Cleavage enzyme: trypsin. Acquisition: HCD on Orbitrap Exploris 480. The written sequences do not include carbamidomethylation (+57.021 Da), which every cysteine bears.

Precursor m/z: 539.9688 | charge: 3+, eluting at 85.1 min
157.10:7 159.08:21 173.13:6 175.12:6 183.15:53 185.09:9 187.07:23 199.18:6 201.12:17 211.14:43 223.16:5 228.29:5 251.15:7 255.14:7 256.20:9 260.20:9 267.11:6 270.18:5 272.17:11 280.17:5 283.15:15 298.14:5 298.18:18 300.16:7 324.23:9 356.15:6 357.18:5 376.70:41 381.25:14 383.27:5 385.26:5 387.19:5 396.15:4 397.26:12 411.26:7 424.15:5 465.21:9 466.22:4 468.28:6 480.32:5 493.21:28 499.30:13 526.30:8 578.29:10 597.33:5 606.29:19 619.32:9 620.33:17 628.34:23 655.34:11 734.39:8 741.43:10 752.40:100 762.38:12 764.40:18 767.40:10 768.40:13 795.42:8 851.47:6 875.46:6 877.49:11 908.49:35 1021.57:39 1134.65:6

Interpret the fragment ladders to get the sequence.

The precursor ion at m/z 539.9688 carries charge 3+, so its neutral mass is 1616.885 Da.

The y series goes from the C-terminus, and its starting value is water plus a proton (19.018):
y2 260.20: +241.18 = a gap that fits K + L/I (order open)
y3 397.26: +137.06 = H
y4 526.30: +129.04 = E
y5 655.34: +129.04 = E
y6 752.40: +97.06 = P
y7 851.47: +99.07 = V
y8 908.49: +57.02 = G
y9 1021.57: +113.08 = L/I
y10 1134.65: +113.08 = L/I
From the end of the y ladder to the whole peptide (MH+): 483.24 = an unresolved gap

b series, read from the N-terminus, beginning at a proton (1.007):
b(n) 187.07: +186.06 = a gap that fits W, or A + D, or E + G (order open)
b(n) 300.16: +113.09 = L/I
b(n) 387.19: +87.03 = S
b(n) 597.33: +210.14 = a gap that fits L/I + P (order open)

b 387.19 plus y 1134.65 differs from the neutral mass plus two protons by 97.06 = P

So far the sequence reads [186.06]LSPLLGVPEEH[241.18], with masses in place of the unread parts. Any L could be I.

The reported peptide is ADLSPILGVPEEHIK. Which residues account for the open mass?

186.06 Da is AD, whose residues add up to 186.064.
241.18 Da is IK, whose residues add up to 241.179.
Calculated mass 1616.877 Da; observed 1616.885 Da.

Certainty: almost certain
Annotated peaks:
a2	159.08
b2	187.07
y2	260.20
LGV internal	270.18
LSP-H2O internal	280.17
LSP internal	298.18
b3	300.16
PIL internal	324.23
PEE internal	356.15
y6(2+)	376.70
PILG internal	381.25
ILGV internal	383.27
b4	387.19
EEH internal	396.15
y3	397.26
LSPI internal	411.26
PILGV internal	480.32
PEEH internal	493.21
y4	526.30
b6	597.33
PEEHI internal	606.29
y5	655.34
y6-H2O	734.39
y6	752.40
y7	851.47
y8	908.49
y9	1021.57
y10	1134.65
Probably mixed in: GLAHITGGGLLENIPR (3+), giving y1 175.12, y2 272.17, y3 385.26, y4 499.30, y5 628.34, y6 741.43, b9 764.40, b10 877.49